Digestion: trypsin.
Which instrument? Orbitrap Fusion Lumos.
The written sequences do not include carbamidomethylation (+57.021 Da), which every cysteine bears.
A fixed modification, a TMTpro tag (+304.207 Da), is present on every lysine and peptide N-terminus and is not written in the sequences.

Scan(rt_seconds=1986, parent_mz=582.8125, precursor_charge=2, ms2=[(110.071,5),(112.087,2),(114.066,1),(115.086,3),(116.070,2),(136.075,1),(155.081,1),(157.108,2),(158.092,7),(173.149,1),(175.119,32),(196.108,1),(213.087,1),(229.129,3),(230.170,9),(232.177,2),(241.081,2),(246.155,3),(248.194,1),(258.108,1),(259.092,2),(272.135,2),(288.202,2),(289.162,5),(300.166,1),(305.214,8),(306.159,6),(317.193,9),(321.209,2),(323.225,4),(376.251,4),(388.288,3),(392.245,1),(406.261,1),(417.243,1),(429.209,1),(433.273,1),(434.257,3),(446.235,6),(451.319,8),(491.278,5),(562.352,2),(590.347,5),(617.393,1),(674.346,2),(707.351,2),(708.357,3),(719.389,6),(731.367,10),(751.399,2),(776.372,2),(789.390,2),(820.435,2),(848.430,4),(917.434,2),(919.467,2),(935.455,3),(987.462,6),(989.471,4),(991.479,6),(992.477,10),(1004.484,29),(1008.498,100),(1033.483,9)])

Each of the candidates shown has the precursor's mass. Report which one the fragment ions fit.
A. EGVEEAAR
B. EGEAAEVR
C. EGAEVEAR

A

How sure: high
Fragment ions:
175.12	y1
246.16	y2
317.19	y3
446.24	y4
674.35	y6
731.37	y7
434.26	b1
491.28	b2
590.35	b3
719.39	b4
848.43	b5
919.47	b6
157.11	y1-H2O
158.09	y1-NH3
229.13	y2-NH3
300.17	y3-NH3
429.21	y4-NH3
406.26	a1
562.35	a3
820.44	a5
112.09	immonium R-NH3
305.21	tag ion